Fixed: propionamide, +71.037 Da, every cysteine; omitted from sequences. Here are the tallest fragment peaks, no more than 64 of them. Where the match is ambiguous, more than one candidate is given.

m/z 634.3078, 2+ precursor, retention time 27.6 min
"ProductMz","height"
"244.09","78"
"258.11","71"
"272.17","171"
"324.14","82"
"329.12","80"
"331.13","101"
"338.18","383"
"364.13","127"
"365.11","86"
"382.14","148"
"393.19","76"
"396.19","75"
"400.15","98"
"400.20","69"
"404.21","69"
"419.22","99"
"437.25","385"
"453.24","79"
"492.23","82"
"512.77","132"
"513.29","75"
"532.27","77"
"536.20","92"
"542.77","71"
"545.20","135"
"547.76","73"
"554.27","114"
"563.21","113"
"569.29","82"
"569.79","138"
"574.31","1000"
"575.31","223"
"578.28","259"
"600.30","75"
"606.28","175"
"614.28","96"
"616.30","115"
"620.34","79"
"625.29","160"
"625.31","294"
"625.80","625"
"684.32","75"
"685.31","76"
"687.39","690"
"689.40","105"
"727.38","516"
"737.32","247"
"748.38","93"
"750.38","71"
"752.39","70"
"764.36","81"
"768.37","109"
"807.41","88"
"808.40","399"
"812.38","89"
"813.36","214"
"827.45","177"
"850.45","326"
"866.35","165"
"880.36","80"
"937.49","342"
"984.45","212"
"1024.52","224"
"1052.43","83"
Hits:
#1 ENSSYIHVYR (very strong, 99%)
PTMs: none
Molecular formula: C56H82N16O18
Calculated monoisotopic mass: 1266.5993 Da
Share of listed intensity explained: 47%
Protein match: Protein kinase C and casein kinase substrate in neurons protein 1 (PACSIN1, Q9BY11)
Position in protein: 260-269
Neutral mass: 1266.601 Da
Cleavage: one end was not made by the enzyme
Matched peaks: b(2) 244.09, b(3) 331.13, y(2) 338.18, b(4)-18 400.15, int HVY 400.20, y(3) 437.25, y(8)^2+ 512.77, b(5)-18 563.21, y(9)^2+ 569.79, y(4) 574.31, precursor-18^2+ 625.31, precursor-17^2+ 625.80, y(5) 687.39, b(7)-18 813.36, y(6) 850.45, y(7) 937.49, y(8) 1024.52

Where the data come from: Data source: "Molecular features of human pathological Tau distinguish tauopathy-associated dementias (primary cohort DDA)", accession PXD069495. Sample species: Homo sapiens. Experimental condition: material: cerebral cortex; clinical group: Alzheimer disease; extract: sarkosyl-insoluble fraction. Enzyme used for proteolysis: trypsin. Run on timsTOF Pro.